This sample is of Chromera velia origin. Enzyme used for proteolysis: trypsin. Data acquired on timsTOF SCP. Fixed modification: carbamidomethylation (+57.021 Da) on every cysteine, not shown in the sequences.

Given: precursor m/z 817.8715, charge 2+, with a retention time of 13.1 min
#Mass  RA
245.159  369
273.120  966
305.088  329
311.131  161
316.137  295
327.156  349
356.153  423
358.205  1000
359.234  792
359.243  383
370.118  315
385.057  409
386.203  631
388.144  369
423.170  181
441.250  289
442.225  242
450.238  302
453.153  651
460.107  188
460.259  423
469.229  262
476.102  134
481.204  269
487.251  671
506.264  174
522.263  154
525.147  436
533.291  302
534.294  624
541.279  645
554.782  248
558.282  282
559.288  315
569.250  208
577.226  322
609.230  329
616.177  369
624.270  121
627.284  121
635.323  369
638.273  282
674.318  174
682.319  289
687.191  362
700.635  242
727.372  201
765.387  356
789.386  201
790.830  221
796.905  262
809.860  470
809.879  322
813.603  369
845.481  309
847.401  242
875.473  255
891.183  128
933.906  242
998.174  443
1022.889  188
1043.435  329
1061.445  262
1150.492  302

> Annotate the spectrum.
y3 (359.243), y5 (635.323), y7 (847.401), b3 (273.120), b4 (386.203), b5 (487.251), b6 (558.282)

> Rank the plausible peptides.
1. SANITADDPDEM[+15.9949]IAR, confident

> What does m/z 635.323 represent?
The peak at m/z 635.323 is assigned to y5, which represents the last 5 residues (EMIAR), charge 1+.